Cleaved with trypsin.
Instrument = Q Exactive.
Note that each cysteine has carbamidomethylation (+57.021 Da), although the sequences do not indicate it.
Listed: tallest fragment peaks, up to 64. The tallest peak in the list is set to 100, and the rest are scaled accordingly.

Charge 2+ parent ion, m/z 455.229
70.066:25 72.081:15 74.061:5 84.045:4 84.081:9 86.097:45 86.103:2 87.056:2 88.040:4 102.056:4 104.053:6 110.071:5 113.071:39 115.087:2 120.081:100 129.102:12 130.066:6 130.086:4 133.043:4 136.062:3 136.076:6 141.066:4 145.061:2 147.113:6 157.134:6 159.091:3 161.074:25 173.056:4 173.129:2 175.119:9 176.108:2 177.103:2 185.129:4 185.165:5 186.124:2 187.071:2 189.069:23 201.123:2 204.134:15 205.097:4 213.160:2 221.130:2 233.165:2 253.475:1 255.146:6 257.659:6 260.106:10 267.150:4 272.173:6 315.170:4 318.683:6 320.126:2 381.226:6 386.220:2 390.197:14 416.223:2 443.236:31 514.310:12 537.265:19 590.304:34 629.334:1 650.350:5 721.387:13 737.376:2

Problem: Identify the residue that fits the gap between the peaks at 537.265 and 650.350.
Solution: The two peaks differ by 113.085; this matches leucine or isoleucine (L/I), residue mass 113.084.

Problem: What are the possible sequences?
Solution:
1. GMALFGEGK	very strong

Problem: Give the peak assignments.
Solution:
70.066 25 none
72.081 15 none
74.061 5 none
84.045 4 immonium E-H2O
84.081 9 immonium K-NH3
86.097 45 immonium L/I
86.103 2 none
87.056 2 none
88.040 4 none
102.056 4 immonium E
104.053 6 immonium M
110.071 5 none
113.071 39 none
115.087 2 none
120.081 100 immonium F
129.102 12 y1-H2O
130.066 6 none
130.086 4 y1-NH3
133.043 4 none
136.062 3 none
136.076 6 none
141.066 4 none
145.061 2 none
147.113 6 y1
157.134 6 AL-CO internal
159.091 3 none
161.074 25 a2
173.056 4 none
173.129 2 none
175.119 9 none
176.108 2 none
177.103 2 FG-CO internal
185.129 4 AL internal
185.165 5 none
186.124 2 y2-H2O
187.071 2 GE internal
189.069 23 b2
201.123 2 none
204.134 15 y2
205.097 4 FG internal
213.160 2 none
221.130 2 none
233.165 2 none
253.475 1 none
255.146 6 none
257.659 6 none
260.106 10 b3
267.150 4 none
272.173 6 none
315.170 4 y3-H2O
318.683 6 none
320.126 2 none
381.226 6 none
386.220 2 none
390.197 14 y4
416.223 2 none
443.236 31 none
514.310 12 none
537.265 19 y5
590.304 34 none
629.334 1 none
650.350 5 y6
721.387 13 y7
737.376 2 none
Looks chimeric with: DGFFGNPR, charge 2, m/z 455.21; its peaks: b2 173.056, y1 175.119, y2 272.173, b3 320.126, y4 443.236, y5 590.304, y6 737.376